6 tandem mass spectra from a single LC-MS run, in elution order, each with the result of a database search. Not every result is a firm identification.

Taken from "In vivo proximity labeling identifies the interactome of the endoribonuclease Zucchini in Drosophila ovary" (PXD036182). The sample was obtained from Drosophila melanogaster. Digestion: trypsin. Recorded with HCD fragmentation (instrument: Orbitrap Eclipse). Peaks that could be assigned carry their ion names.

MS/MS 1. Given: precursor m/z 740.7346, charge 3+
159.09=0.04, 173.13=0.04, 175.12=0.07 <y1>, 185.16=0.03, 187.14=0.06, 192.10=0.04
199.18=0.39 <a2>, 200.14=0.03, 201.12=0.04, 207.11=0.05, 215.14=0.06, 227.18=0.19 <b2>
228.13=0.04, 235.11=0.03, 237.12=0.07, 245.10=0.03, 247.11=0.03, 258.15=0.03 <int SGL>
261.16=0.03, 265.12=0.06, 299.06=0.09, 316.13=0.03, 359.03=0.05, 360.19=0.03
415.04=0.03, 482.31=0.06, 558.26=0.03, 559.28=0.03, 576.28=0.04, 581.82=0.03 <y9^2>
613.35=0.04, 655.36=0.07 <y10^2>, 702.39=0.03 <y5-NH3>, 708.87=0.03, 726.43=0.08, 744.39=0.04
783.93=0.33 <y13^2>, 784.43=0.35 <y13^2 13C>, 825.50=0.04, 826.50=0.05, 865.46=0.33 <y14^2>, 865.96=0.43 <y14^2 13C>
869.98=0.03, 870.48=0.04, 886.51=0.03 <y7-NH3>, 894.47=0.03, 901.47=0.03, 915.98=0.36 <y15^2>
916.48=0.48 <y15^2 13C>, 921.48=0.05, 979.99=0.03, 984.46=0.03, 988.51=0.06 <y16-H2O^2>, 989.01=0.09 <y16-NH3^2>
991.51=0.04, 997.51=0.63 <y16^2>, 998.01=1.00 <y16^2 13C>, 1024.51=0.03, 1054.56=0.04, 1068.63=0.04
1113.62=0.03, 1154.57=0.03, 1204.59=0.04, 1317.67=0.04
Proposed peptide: LIYTYSGLFC(cam)VAINPYK(me3)R, less likely
Precursor neutral mass: 2219.182 Da

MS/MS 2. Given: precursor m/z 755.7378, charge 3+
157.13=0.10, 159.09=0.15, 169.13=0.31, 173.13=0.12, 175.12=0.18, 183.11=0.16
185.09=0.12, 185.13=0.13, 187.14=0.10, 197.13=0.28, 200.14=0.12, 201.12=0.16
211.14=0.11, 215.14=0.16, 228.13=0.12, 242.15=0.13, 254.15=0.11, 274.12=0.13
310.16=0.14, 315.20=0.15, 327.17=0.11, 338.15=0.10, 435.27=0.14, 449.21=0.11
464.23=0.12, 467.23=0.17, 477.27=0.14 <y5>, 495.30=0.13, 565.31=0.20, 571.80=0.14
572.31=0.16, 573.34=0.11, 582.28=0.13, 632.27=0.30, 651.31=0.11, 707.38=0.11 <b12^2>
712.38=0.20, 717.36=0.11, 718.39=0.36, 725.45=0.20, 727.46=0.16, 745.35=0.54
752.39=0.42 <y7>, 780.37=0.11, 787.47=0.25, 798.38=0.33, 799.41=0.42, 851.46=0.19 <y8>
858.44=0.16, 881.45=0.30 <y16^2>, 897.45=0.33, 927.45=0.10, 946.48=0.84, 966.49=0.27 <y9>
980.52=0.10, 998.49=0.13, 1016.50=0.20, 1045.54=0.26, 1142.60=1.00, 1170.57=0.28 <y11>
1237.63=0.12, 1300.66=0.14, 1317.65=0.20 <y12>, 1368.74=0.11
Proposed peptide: KFVKPFTVFGFDVFQAGTTK at M+1, highly likely
Calculated mass: 2263.2041 Da; Share of listed intensity explained: 15%; Precursor neutral mass: 2264.192 Da (M+1 peak)

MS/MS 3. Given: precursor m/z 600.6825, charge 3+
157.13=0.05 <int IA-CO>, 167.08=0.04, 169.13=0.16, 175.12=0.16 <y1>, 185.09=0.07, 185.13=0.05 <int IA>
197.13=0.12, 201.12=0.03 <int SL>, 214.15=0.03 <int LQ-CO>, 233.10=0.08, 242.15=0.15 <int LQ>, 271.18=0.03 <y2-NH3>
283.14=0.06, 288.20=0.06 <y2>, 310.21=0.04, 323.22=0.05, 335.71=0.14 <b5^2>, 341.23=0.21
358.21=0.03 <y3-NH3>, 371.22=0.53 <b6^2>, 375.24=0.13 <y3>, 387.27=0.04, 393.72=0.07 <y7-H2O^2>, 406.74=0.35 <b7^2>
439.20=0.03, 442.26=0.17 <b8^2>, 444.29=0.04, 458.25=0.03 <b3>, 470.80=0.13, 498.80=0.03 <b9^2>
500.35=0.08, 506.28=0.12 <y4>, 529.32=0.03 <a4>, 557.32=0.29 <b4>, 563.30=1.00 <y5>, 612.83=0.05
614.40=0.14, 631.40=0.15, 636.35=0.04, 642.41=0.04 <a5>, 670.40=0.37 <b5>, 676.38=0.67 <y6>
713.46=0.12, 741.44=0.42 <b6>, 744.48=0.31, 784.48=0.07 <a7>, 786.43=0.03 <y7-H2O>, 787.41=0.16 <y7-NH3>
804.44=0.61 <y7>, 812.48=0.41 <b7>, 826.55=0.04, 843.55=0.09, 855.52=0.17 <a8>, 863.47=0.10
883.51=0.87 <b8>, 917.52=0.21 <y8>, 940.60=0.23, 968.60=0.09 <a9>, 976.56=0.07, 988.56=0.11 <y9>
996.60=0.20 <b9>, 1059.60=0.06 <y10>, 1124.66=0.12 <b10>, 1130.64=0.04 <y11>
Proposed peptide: (cam)-RPFVIAAALQLGMSLR, about even
Precursor neutral mass: 1799.026 Da

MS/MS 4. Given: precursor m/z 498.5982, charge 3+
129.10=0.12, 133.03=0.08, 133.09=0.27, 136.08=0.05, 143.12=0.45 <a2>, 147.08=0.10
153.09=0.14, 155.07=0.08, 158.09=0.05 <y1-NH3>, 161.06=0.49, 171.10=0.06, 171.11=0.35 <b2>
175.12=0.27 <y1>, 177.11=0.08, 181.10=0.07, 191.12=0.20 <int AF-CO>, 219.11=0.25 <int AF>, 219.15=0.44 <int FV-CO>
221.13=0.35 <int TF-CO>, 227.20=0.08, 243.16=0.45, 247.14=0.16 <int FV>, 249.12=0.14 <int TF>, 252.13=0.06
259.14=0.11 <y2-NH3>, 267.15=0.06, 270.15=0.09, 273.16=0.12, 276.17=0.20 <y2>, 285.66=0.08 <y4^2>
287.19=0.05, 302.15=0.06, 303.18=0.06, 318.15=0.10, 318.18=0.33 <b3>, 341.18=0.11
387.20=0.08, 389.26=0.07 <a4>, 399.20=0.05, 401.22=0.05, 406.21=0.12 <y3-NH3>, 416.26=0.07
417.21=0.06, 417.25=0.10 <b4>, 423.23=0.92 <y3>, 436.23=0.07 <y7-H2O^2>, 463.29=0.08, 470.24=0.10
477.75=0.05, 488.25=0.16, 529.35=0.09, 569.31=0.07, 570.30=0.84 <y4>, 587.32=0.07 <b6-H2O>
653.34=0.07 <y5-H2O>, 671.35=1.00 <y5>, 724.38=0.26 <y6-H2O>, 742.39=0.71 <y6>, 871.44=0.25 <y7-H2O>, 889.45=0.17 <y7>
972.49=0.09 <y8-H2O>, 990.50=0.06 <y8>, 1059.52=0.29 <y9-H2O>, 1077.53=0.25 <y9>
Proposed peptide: VAFVSTFATFFTR, almost certain
Calculated mass: 1492.7715 Da; Precursor mass error: +0.9 ppm; Share of listed intensity explained: 71%; Precursor neutral mass: 1492.773 Da; Termini: one end was not made by the enzyme

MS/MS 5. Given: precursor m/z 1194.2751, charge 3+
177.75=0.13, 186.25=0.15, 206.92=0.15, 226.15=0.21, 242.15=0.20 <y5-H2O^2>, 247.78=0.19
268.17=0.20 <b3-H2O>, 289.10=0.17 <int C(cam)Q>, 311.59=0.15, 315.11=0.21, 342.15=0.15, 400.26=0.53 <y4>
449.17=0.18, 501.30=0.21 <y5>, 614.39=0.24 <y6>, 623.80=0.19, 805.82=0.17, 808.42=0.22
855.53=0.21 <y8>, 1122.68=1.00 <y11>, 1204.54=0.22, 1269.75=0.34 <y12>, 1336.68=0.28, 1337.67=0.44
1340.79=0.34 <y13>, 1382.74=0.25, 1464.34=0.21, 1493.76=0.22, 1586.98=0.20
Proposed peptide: IATEGADVDFVAGVVC(cam)QSSDAFAFPGLLQLTPGVK at M+1, about even
Precursor neutral mass: 3579.803 Da (M+1 peak)

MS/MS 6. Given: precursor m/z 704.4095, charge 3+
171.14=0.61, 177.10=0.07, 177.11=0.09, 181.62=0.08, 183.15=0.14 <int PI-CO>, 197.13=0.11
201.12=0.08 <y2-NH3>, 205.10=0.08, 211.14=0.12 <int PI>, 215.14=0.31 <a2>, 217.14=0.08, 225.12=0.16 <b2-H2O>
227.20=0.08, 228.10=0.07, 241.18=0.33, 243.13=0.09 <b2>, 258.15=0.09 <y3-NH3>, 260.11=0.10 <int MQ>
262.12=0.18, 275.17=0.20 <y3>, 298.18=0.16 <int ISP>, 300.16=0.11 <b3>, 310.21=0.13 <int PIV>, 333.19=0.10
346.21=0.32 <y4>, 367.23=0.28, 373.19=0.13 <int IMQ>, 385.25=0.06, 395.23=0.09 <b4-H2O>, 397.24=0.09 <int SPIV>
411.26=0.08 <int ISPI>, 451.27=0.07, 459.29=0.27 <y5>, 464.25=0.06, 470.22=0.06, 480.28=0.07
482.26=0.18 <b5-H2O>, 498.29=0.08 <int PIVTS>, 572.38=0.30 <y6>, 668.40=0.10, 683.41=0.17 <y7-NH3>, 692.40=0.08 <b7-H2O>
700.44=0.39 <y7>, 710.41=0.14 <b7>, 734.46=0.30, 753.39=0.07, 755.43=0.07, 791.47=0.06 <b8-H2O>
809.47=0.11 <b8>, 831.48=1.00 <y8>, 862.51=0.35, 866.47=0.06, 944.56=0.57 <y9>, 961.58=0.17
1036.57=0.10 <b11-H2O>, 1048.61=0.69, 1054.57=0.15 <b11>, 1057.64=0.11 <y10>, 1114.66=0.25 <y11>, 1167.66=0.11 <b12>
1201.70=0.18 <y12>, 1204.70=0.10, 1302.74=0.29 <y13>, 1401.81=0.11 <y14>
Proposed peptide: ELGISPIVTSGLIMQLLAGAK, almost certain
Calculated mass: 2110.2072 Da; Precursor mass error: -0.2 ppm; Share of listed intensity explained: 62%; Precursor neutral mass: 2110.207 Da; Termini: one end was not made by the enzyme